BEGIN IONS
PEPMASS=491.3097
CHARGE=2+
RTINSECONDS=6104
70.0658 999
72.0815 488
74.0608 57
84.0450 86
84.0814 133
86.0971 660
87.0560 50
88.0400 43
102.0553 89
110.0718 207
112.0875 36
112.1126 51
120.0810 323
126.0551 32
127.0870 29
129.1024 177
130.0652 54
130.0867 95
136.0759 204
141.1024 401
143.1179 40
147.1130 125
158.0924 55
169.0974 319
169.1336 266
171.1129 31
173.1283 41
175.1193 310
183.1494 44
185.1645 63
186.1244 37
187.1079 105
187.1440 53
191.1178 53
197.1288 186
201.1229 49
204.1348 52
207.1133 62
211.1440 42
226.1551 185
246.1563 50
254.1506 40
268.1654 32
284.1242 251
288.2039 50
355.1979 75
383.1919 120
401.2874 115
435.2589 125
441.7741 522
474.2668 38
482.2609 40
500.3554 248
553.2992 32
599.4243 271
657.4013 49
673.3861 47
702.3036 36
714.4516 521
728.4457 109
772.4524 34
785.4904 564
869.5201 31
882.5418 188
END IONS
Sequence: VPADVVLLR
Match confidence: confident, 99%
Calculated mass: 980.6019 Da | Precursor error: +3.0 ppm | Backbone bonds with an ion: 8 of 8 | Precursor neutral mass: 980.605 Da
Identified fragments: {"immonium P": 70.0658, "immonium L/I": 86.0971, "y7": 785.4904, "y8++": 441.7741, "y6": 714.4516, "immonium V": 72.0815, "int PA-CO": 141.1024, "int PA": 169.0974, "y1": 175.1193, "y5": 599.4243, "a2": 169.1336, "int PAD": 284.1242, "y4": 500.3554, "y8": 882.5418, "b2": 197.1288, "b4": 383.1919, "y3": 401.2874, "a4": 355.1979, "y1-NH3": 158.0924, "y2": 288.2039, "immonium D": 88.0400, "b5": 482.2609, "immonium R-NH3": 112.0875, "b3": 268.1654}

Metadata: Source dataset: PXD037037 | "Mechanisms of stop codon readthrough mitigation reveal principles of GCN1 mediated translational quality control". Species listed for the study: Caenorhabditis elegans and Homo sapiens. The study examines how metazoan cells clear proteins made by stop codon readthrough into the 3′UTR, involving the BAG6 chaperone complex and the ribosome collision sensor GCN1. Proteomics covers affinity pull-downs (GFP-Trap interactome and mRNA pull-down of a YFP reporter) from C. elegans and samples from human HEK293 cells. The protease here was trypsin. The mass spectrometer used was Q Exactive HF, with HCD as the fragmentation method.